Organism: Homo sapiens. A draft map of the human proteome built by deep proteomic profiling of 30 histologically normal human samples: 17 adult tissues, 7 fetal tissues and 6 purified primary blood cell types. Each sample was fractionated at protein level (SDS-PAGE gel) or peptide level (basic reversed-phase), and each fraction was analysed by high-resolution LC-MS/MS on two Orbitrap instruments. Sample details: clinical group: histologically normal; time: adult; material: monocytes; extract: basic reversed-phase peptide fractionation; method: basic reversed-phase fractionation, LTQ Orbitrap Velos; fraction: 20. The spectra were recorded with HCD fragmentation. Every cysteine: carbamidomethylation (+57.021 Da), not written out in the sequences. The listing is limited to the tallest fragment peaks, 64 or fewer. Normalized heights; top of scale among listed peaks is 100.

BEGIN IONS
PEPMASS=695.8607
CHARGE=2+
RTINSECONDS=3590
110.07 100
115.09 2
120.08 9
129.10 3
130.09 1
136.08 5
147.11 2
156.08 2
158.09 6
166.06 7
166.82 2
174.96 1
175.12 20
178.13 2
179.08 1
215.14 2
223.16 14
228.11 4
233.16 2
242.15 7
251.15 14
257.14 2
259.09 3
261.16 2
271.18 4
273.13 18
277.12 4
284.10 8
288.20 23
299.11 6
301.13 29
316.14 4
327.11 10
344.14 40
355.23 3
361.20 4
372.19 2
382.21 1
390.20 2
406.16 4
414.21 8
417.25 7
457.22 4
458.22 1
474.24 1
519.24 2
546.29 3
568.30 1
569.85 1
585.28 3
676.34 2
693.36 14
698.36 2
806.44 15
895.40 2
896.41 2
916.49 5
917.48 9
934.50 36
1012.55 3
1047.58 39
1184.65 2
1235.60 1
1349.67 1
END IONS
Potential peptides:
1) (+43.01)-YHLQLFEELR: 99%
Modified residues: carbamylation on the N-terminus
Elemental formula: C64H95N17O18
Monoisotopic mass: 1389.7041 Da
Matched intensity: 77%
Protein: Pyruvate kinase PKM (PKM, P14618)
Protein positions: 390-399
Precursor neutral mass: 1389.707 Da
Order taken from the database: none
Annotation:
ion	m/z
immonium H	110.07
immonium F	120.08
immonium Y	136.08
y1-17	158.09
y1	175.12
a1	179.08
internal HL-28	223.16
internal LF-28	233.16
internal LQ	242.15
internal HL	251.15
internal EE	259.09
internal LF	261.16
y2-17	271.18
internal FE	277.12
y2	288.20
a2	316.14
b2	344.14
internal LQL	355.23
internal LFE-18	372.19
internal LFE	390.20
internal FEE	406.16
b6-18^2	414.21
y3	417.25
b3	457.22
internal LFEE	519.24
y4	546.29
b4	585.28
y5	693.36
b5	698.36
y6	806.44
y7-18	916.49
y7-17	917.48
y7	934.50
y8	1047.58
y9	1184.65